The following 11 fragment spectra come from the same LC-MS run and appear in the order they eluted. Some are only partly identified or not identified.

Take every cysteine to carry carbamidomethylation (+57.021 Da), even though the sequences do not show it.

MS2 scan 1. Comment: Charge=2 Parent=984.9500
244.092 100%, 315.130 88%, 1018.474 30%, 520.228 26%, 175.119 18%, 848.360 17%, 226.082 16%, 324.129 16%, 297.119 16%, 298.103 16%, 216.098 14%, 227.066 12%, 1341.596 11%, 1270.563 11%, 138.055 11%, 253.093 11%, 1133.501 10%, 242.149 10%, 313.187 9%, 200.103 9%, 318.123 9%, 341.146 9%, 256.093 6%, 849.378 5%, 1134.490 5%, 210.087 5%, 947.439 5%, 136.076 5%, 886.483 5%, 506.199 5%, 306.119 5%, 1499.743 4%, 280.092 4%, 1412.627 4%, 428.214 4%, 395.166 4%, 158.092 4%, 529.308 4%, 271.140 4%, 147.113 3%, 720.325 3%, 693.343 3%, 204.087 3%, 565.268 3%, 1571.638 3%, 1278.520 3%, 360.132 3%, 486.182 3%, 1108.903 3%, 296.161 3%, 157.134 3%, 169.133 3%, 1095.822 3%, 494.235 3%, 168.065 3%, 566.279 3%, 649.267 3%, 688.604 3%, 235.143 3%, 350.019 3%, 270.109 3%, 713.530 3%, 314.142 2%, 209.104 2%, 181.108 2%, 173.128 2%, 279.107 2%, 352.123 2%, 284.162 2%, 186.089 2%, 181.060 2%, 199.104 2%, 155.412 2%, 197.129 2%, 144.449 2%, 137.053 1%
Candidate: NEAIQAAHDAVAQEGQCR with an M+1 precursor (85%) or other (15%)
Mods: only the fixed ones; Protein's organism: Homo sapiens; Order taken from the database: N1-E2, A12-Q13, G15-C17
Identified fragments: 158.092 (y1-NH3), 175.119 (y1), 181.108 (internal-AH-CO), 186.089 (internal-GQ), 200.103 (internal-QA), 209.104 (internal-AH), 216.098 (a2), 226.082 (b2-H2O), 227.066 (b2-NH3), 242.149 (internal-IQ), 244.092 (b2), 253.093 (internal-HD), 271.140 (internal-QAA), 297.119 (b3-H2O), 298.103 (b3-NH3), 313.187 (internal-AIQ), 315.130 (b3), 318.123 (y2-NH3), 324.129 (internal-AHD), 395.166 (internal-AAHD), 428.214 (b4), 520.228 (y4), 649.267 (y5), 848.360 (y7), 947.439 (y8), 1018.474 (y9), 1133.501 (y10), 1270.563 (y11), 1341.596 (y12), 1412.627 (y13)

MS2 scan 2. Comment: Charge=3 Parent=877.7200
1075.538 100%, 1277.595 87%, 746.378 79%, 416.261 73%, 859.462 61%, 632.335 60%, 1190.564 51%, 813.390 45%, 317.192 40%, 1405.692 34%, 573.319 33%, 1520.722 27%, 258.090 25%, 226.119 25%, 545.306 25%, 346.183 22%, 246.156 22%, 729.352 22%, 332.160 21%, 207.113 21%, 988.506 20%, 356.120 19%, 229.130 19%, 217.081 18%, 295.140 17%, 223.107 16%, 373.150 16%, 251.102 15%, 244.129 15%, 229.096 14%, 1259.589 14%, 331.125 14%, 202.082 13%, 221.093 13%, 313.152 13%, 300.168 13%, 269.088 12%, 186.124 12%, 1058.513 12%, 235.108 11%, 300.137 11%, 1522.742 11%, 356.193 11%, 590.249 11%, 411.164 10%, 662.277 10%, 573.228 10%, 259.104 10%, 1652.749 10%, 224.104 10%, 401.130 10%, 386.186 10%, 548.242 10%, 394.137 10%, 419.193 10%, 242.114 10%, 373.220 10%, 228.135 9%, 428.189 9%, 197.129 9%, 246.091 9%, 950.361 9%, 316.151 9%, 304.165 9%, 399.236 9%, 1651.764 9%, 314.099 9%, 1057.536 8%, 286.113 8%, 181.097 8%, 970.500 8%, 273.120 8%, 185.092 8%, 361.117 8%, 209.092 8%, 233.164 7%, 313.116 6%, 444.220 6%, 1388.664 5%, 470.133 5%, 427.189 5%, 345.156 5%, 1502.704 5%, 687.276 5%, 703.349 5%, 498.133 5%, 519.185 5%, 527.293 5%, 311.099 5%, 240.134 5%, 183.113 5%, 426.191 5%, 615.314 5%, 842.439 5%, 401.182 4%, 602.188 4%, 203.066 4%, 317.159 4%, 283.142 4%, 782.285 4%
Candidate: GSMPAYSGNNMDKSDSELNSEVAAR with an M+1 precursor (90%)
Mods: none; Protein's organism: Homo sapiens; Order taken from the database: G1-P4, A5-N10, A24-R25
Identified fragments: 202.082 (internal-NS), 203.066 (internal-SD), 207.113 (internal-AY-CO), 217.081 (internal-SE), 223.107 (internal-YS-CO), 228.135 (internal-LN), 229.130 (y2-NH3), 235.108 (internal-AY), 244.129 (internal-DK), 246.091 (internal-NM), 246.156 (y2), 251.102 (internal-YS), 258.090 (b3-H2O), 259.104 (internal-SGN), 286.113 (internal-GNN), 300.137 (internal-MPA), 300.168 (y3-NH3), 313.116 (internal-NSE-H2O), 316.151 (internal-SEV), 317.192 (y3), 331.125 (internal-NSE), 332.160 (internal-PAY), 361.117 (internal-NMD), 373.150 (b4), 399.236 (y4-NH3), 416.261 (y4), 419.193 (internal-PAYS), 527.293 (y5-H2O), 545.306 (y5), 615.314 (y6-NH3), 632.335 (y6), 703.349 (y13++), 729.352 (y7-NH3), 746.378 (y7), 842.439 (y8-NH3), 859.462 (y8), 970.500 (y9-H2O), 988.506 (y9), 1057.536 (y10-H2O), 1058.513 (y10-NH3), 1075.538 (y10), 1190.564 (y11), 1259.589 (y12-H2O), 1277.595 (y12), 1388.664 (y13-NH3), 1405.692 (y13), 1502.704 (y14-H2O), 1520.722 (y14), 1651.764 (y15)

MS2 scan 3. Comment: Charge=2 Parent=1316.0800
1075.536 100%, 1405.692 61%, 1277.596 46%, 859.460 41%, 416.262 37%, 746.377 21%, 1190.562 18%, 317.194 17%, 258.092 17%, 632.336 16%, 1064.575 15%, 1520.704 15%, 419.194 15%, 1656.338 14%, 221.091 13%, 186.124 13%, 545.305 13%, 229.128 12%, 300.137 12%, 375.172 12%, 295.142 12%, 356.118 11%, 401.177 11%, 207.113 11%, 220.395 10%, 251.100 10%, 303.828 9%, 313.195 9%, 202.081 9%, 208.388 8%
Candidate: GSMPAYSGNNMDKSDSELNSEVAAR with an M+1 precursor (90%)
Mods: none; Protein's organism: Homo sapiens; Order taken from the database: G1-M11, S16-E17, A23-R25
Identified fragments: 202.081 (internal-NS), 229.128 (y2-NH3), 251.100 (internal-YS), 258.092 (b3-H2O), 300.137 (internal-MPA), 317.194 (y3), 375.172 (internal-MDK), 416.262 (y4), 419.194 (internal-PAYS), 545.305 (y5), 632.336 (y6), 746.377 (y7), 859.460 (y8), 1075.536 (y10), 1190.562 (y11), 1277.596 (y12), 1405.692 (y13), 1520.704 (y14)

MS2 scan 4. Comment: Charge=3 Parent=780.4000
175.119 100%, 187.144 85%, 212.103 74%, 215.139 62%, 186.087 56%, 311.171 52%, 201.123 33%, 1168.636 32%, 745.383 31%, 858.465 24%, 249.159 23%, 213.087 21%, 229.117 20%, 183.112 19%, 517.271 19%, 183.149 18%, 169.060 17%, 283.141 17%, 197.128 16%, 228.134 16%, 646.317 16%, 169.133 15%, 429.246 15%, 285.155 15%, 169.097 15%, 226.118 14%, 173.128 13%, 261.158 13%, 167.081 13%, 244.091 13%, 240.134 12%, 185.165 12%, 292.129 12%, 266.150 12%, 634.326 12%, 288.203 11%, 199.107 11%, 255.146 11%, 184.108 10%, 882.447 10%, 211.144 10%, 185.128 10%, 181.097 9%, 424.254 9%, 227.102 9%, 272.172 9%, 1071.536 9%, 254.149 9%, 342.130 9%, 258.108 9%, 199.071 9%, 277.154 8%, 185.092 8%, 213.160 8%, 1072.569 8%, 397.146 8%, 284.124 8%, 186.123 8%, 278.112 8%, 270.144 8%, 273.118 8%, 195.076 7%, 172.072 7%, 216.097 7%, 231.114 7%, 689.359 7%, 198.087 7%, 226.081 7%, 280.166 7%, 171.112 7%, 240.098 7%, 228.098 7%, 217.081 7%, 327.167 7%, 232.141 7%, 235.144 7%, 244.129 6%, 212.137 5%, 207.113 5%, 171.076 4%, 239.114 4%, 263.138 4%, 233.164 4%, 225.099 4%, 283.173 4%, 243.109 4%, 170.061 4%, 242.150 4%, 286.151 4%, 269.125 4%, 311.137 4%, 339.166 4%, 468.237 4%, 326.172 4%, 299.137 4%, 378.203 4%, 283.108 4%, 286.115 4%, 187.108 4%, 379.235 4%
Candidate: GQVFDQNGNPLPNVIVEVQDR with an M+1 precursor (85%) or other (15%)
Mods: none; Protein's organism: Homo sapiens; Order taken from the database: G1-Q2, F4-L11, P12-V14, V18-D20
Identified fragments: 169.060 (b2-NH3), 175.119 (y1), 186.087 (b2), 269.125 (internal-GNP), 273.118 (y2-NH3), 285.155 (b3), 286.115 (internal-NGN), 311.171 (internal-PNV), 424.254 (internal-LPNV), 517.271 (y4), 646.317 (y5), 745.383 (y6), 858.465 (y7), 1168.636 (y10)

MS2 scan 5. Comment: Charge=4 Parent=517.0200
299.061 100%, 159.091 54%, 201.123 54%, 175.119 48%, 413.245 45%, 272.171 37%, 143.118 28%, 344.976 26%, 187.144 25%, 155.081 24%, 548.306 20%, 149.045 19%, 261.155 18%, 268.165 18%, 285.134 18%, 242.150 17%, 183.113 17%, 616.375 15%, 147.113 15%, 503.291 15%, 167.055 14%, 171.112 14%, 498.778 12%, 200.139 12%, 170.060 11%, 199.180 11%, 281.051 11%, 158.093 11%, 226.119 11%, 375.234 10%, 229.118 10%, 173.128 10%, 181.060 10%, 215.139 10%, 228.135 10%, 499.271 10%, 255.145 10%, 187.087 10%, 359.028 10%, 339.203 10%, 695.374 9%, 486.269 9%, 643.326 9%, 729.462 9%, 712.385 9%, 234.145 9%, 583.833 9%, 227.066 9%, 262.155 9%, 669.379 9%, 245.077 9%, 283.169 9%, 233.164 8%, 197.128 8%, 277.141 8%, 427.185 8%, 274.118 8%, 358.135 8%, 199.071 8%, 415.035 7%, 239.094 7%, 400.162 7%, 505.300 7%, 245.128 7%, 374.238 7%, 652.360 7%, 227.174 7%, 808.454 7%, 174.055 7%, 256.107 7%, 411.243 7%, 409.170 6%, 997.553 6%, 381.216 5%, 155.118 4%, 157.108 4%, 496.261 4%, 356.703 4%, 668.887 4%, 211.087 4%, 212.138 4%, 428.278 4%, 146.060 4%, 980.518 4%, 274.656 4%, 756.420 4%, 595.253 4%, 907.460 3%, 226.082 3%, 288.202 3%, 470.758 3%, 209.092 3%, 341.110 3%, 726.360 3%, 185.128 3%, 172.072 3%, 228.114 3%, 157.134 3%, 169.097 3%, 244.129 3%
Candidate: EDLSWPGLAVGN(+0.98)LFHRPR (90%) or EDLSWPGLAVGNLFHRPR with an M+1 precursor (10%)
The extra dalton could be deamidation or an isotope peak.
Mods: deamidation on N12; Protein's organism: Homo sapiens; Order taken from the database: E1-D2, L3-P6, G7-V10, H15-R16
Identified fragments, assuming the first: 157.108 (y1-H2O), 158.093 (y1-NH3), 159.091 (imm. W), 175.119 (y1), 227.066 (b2-H2O), 228.135 (internal-AVG), 242.150 (internal-GLA), 245.077 (b2), 255.145 (y2-NH3), 268.165 (internal-PGL), 272.171 (y2), 274.656 (y4-NH3++), 283.169 (y4++), 339.203 (internal-PGLA), 356.703 (y5++), 411.243 (y3-NH3), 413.245 (y6++), 427.185 (b4-H2O), 470.758 (y7++), 499.271 (y8++), 548.306 (y4-NH3), 669.379 (y12++), 695.374 (y5-NH3), 808.454 (y6-NH3)

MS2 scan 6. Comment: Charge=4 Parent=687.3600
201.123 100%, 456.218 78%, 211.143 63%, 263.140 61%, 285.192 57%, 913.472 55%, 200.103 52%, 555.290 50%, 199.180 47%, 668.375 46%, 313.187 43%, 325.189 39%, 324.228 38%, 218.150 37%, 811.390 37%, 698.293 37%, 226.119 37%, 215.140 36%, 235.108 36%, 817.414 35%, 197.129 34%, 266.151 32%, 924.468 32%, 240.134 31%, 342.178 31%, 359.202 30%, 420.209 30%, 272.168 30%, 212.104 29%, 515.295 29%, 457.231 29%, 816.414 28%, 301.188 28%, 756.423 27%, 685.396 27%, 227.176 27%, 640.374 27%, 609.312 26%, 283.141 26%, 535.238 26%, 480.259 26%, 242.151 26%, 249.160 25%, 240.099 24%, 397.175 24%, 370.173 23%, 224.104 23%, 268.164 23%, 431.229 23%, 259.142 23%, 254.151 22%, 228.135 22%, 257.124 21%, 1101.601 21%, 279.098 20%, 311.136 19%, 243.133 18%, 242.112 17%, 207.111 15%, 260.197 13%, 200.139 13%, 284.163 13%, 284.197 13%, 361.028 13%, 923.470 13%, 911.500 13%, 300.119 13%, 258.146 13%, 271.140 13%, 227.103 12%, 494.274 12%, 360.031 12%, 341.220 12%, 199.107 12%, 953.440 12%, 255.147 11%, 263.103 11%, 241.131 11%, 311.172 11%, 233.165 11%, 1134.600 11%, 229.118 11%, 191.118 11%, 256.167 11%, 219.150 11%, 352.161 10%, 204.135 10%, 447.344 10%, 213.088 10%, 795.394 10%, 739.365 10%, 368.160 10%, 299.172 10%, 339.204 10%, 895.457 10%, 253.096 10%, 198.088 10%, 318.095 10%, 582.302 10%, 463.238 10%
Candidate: RSPDVLKDFAPGSQ(+0.98)LPILLYDSDAK (75%) or RSPDVLKDFAPGSQLPILLYDSDAK with an M+1 precursor (15%)
The extra dalton could be deamidation or an isotope peak.
Protein's organism: Homo sapiens
Identified fragments, assuming the first: 200.139 (y2-H2O), 201.123 (y2-NH3), 218.150 (y2), 224.104 (internal-PGS-H2O), 226.119 (internal-APG), 242.112 (internal-PGS), 300.119 (internal-SPD), 318.095 (internal-DSD), 324.228 (internal-LPI), 420.209 (y4), 456.218 (b4), 535.238 (y5), 555.290 (b5), 668.375 (b6), 698.293 (y6), 811.390 (y7), 911.500 (b8), 924.468 (y8), 1134.600 (y10)

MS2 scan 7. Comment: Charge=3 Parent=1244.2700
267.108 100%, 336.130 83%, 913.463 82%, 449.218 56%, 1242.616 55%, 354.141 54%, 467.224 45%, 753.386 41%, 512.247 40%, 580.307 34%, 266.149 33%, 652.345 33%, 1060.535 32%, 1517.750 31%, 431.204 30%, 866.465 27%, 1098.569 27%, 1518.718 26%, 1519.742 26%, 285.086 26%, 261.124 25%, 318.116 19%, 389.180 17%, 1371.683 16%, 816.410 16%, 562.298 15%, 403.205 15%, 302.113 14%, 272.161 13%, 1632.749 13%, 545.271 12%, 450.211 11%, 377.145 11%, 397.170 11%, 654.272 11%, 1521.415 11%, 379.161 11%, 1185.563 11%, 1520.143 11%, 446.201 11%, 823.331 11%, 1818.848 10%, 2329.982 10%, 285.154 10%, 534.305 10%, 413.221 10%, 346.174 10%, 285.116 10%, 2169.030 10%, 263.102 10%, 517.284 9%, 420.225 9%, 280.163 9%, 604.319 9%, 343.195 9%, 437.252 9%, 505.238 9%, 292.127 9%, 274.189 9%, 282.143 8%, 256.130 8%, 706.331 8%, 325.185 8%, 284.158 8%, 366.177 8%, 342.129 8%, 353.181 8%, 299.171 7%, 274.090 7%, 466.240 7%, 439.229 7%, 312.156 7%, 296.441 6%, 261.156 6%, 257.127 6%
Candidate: EHSLIKPYQGVGSSSMPLWDFQGSTMLTSQYVR with an M+1 precursor (85%) or other (15%)
Mods: none; Protein's organism: Homo sapiens; Order taken from the database: E1-H2, K6-L18, F21-Q22, G23-S24, T25-M26, S29-Q30, V32-R33
Identified fragments: 261.124 (internal-PY), 263.102 (internal-DF), 267.108 (b2), 274.189 (y2), 285.154 (internal-QGV), 292.127 (internal-YQ), 302.113 (internal-WD), 336.130 (b3-H2O), 354.141 (b3), 379.161 (internal-SQY), 389.180 (internal-PYQ), 420.225 (y3-NH3), 437.252 (y3), 439.229 (a4), 446.201 (internal-PYQG), 449.218 (b4-H2O), 467.224 (b4), 512.247 (internal-PLWD), 545.271 (internal-PYQGV), 562.298 (b5-H2O), 580.307 (b5), 652.345 (y5), 753.386 (y6), 866.465 (y7), 1098.569 (y9), 1242.616 (y11), 1517.750 (y13), 1632.749 (y14), 1818.848 (y15)

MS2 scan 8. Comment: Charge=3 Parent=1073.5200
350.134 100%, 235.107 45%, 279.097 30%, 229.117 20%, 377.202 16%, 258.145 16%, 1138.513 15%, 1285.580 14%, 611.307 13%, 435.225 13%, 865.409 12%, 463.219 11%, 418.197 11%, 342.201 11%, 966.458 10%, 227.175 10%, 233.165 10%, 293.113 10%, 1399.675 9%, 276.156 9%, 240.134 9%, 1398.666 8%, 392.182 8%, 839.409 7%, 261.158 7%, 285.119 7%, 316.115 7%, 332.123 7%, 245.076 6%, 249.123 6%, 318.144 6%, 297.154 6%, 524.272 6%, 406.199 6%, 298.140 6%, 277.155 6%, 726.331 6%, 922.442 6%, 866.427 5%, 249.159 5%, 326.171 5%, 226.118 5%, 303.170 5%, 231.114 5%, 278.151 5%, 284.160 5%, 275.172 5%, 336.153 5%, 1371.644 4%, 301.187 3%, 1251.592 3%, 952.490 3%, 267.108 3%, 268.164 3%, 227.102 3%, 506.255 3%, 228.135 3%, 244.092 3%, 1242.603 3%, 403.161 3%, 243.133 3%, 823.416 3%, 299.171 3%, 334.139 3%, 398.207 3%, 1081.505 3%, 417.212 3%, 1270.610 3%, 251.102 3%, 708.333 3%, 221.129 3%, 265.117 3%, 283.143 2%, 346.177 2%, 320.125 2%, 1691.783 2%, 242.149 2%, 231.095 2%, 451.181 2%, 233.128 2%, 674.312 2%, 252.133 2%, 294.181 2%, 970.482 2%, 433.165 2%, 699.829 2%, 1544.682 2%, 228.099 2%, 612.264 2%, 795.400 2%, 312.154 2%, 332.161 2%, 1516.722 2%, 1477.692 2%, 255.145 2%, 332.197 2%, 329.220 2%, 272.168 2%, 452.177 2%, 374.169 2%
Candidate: AYDILFGDTPRPAQAEDLYEILDSFTEK with an M+1 precursor (70%) or AYDILFGDTPRPAQ(+0.98)AEDLYEILDSFTEK (15%)
The extra dalton could be deamidation or an isotope peak.
Protein's organism: Homo sapiens
Identified fragments, assuming the first: 235.107 (b2), 258.145 (y2-H2O), 276.156 (y2), 297.154 (y5-H2O++), 316.115 (internal-AED), 318.144 (internal-SFT-H2O), 320.125 (internal-FGD), 332.123 (b3-H2O), 336.153 (internal-SFT), 342.201 (internal-DIL), 350.134 (b3), 377.202 (y3), 392.182 (internal-YDI), 406.199 (internal-LYE), 435.225 (a4), 451.181 (internal-DSFT), 463.219 (b4), 506.255 (y4-H2O), 524.272 (y4), 611.307 (y5), 612.264 (internal-PAQAED), 726.331 (y6), 839.409 (y7), 922.442 (b17-NH3++), 952.490 (y8)

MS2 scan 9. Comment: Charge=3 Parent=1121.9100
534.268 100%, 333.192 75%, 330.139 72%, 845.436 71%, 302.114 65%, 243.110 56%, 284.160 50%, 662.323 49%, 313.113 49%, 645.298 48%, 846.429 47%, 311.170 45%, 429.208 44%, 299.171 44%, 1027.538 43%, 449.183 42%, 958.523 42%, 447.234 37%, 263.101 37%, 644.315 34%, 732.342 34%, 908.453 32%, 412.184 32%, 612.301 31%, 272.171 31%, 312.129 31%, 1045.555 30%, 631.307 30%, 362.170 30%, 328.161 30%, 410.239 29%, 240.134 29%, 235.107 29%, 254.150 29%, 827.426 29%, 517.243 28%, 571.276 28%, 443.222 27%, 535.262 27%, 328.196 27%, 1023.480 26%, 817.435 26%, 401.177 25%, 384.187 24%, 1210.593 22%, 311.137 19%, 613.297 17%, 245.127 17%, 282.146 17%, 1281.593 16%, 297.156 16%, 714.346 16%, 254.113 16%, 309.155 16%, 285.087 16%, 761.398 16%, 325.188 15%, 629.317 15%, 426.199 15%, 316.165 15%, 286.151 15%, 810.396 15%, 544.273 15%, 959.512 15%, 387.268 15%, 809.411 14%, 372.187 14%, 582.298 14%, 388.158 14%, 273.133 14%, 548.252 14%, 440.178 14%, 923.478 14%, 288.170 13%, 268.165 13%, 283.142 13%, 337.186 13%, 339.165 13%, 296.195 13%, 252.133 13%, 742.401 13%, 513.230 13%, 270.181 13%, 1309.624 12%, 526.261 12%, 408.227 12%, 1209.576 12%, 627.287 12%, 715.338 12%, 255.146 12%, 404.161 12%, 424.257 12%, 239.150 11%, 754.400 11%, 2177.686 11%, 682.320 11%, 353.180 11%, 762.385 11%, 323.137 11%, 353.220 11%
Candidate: KQDATSTIISITNN(+0.98)VIGQGLVWDFVQSNWK (40%) or KQDATSTIISITN(+0.98)NVIGQGLVWDFVQSNWK (30%) or KQDATSTIISITNNVIGQ(+0.98)GLVWDFVQSNWK (20%)
The fragments leave the site open.
Protein's organism: Homo sapiens
Identified fragments, assuming the first: 239.150 (b2-H2O), 240.134 (b2-NH3), 243.110 (internal-GQG), 270.181 (internal-VIG), 299.171 (internal-IGQ), 312.129 (internal-QSN-H2O), 316.165 (y2-NH3), 330.139 (internal-QSN), 333.192 (y2), 362.170 (internal-DFV), 372.187 (b3), 388.158 (internal-SNW), 426.199 (b4-NH3), 429.208 (internal-VQSN), 443.222 (b4), 447.234 (y3), 449.183 (internal-WDF), 517.243 (y4-NH3), 526.261 (b5-H2O), 534.268 (y4), 544.273 (b5), 548.252 (internal-VWDF), 613.297 (b6-H2O), 631.307 (b6), 644.315 (y5-H2O), 645.298 (y5-NH3), 662.323 (y5), 714.346 (b7-H2O), 715.338 (b7-NH3), 732.342 (b7), 761.398 (y6), 827.426 (b8-H2O), 845.436 (b8), 908.453 (y7), 958.523 (b9), 1023.480 (y8), 1027.538 (b10-H2O), 1045.555 (b10), 1209.576 (y9)

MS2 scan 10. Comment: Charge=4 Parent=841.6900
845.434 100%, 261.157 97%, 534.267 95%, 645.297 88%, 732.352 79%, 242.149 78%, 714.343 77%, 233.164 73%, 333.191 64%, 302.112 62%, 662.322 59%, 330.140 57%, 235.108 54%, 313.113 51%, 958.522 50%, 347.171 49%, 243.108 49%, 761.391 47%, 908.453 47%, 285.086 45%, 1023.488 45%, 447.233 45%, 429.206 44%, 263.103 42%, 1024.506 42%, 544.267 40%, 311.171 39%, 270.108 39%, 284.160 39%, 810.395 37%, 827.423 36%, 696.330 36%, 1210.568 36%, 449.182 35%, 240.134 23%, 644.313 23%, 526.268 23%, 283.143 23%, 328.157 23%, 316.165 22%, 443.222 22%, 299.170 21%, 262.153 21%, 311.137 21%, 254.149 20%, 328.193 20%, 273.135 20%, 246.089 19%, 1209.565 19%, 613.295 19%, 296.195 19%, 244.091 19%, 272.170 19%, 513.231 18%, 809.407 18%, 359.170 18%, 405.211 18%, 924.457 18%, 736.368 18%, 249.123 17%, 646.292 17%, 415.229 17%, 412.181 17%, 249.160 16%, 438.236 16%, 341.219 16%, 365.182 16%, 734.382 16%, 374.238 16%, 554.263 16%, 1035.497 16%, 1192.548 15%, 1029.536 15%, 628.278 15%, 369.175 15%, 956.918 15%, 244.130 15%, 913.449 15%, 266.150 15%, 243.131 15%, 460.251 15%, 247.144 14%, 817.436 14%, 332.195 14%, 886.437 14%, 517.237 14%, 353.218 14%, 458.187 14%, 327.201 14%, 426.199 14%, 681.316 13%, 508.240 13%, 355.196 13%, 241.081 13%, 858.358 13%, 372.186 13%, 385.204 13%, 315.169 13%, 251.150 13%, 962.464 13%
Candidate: KQDATSTIISITNNVIGQGLVWDFVQSNWK with an M+1 precursor (85%) or other (15%)
Mods: none; Protein's organism: Homo sapiens; Order taken from the database: Q2-D3, S6-T7, S10-V21, W29-K30
Identified fragments: 240.134 (b2-NH3), 243.108 (internal-GQG), 299.170 (internal-IGQ), 316.165 (y2-NH3), 327.201 (internal-NVI), 330.140 (internal-TNN), 333.191 (y2), 372.186 (b3), 415.229 (a4), 426.199 (b4-NH3), 429.206 (internal-TNNV), 443.222 (b4), 447.233 (y3), 449.182 (internal-WDF), 517.237 (y4-NH3), 534.267 (y4), 544.267 (b5), 613.295 (b6-H2O), 644.313 (y5-H2O), 645.297 (y5-NH3), 662.322 (y5), 714.343 (b7-H2O), 732.352 (b7), 761.391 (y6), 809.407 (y29++++), 817.436 (a8), 827.423 (b8-H2O), 845.434 (b8), 908.453 (y7), 958.522 (b9), 1023.488 (y8), 1192.548 (y9-NH3), 1209.565 (y9), 1210.568 (y9 13C)

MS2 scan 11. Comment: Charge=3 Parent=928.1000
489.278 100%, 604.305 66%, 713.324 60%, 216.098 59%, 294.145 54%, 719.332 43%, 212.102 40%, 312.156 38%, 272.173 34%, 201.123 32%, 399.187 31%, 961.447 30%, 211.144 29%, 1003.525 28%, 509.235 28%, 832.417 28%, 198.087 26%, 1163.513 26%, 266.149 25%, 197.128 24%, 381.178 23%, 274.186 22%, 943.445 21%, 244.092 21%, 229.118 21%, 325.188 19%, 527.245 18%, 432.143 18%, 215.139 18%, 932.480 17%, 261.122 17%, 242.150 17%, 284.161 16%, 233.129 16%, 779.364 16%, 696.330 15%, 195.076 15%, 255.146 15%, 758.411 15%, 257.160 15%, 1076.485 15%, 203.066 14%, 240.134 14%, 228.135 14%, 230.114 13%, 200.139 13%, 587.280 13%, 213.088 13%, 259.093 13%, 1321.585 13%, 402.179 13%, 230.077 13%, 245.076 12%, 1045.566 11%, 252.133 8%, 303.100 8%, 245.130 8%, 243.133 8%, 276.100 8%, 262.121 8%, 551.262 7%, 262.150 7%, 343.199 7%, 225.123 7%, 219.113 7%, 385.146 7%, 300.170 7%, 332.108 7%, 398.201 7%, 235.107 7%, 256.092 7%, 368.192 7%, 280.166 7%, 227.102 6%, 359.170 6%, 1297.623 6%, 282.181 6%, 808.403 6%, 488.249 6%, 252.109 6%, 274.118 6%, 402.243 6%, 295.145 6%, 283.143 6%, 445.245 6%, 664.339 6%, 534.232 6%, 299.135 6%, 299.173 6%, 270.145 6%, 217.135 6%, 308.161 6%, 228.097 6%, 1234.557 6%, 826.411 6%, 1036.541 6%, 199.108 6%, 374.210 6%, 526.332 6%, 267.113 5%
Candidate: Q(+0.98)TVSQWLQTLSGMSASDELDDSQVR (25%) or QTVSQWLQ(+0.98)TLSGMSASDELDDSQVR (25%) or QTVSQ(+0.98)WLQTLSGMSASDELDDSQVR (20%) or QTVSQWLQTLSGMSASDELDDSQVR with an M+1 precursor (20%)
Protein's organism: Homo sapiens
Identified fragments, assuming the first: 213.088 (b2-H2O), 257.160 (y2-NH3), 274.186 (y2), 276.100 (internal-SGM), 294.145 (y5-NH3++), 312.156 (b3-H2O), 325.188 (internal-LQT-H2O), 332.108 (internal-SDE), 343.199 (internal-LQT), 399.187 (b4-H2O), 402.179 (internal-SQW), 402.243 (y3), 489.278 (y4), 527.245 (b5-H2O), 587.280 (y5-NH3), 604.305 (y5), 713.324 (b6-H2O), 719.332 (y6), 826.411 (b7-H2O), 832.417 (y7), 943.445 (y8-H2O), 1076.485 (y9), 1163.513 (y10), 1234.557 (y11), 1321.585 (y12)

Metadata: Sampled organism(s): Homo sapiens. Experimental condition: material: urinary exosomes. Proteolytic enzyme: trypsin. Precursors were fragmented using HCD.